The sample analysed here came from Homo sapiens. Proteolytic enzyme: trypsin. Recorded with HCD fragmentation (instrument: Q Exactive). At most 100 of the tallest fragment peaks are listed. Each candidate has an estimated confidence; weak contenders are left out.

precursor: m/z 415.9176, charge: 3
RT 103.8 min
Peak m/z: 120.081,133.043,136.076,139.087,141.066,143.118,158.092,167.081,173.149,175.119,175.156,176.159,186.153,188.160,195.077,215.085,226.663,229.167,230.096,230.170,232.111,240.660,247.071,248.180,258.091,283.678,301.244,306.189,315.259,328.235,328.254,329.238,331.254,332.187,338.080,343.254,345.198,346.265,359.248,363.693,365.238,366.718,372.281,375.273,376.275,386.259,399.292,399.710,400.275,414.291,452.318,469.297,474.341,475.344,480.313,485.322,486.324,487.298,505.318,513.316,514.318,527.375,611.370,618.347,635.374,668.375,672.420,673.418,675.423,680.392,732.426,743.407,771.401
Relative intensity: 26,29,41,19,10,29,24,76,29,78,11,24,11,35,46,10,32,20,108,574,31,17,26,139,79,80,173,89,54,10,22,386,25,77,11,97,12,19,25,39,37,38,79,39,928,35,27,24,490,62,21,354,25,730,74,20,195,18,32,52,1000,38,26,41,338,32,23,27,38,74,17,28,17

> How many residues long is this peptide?
The peptide has 7 residues.

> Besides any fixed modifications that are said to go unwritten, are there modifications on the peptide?
Yes, it has a TMT 6/10/11-plex tag on the N-terminus, carbamidomethylation on C5 and a TMT 6/10/11-plex tag on K7.

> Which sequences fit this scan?
1. [TMT6plex]-VANPC[Carbamidomethyl]VK[TMT6plex]: 99%

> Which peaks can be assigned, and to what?
133.043 (imm C(cam)); 230.096 (int. PC[Carbamidomethyl]-CO); 230.170 (intact tag); 258.091 (int. PC[Carbamidomethyl]); 301.244 (a1+); 329.238 (b1+); 359.248 (y1-NH3+); 366.718 (y4++); 372.281 (a2+); 376.275 (y1+); 400.275 (b2+); 475.344 (y2+); 486.324 (a3+); 514.318 (b3+); 611.370 (b4+); 618.347 (y3-NH3+); 635.374 (y3+); 732.426 (y4+); 743.407 (a5+); 771.401 (b5+)

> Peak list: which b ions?
b1, b2, b3, b4 and b5.

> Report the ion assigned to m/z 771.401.
m/z 771.401 is identified as b5+, representing the first 5 residues (VANPC), charge 1+.

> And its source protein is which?
Antithrombin-III (SERPINC1, P01008), residues 458 to 464.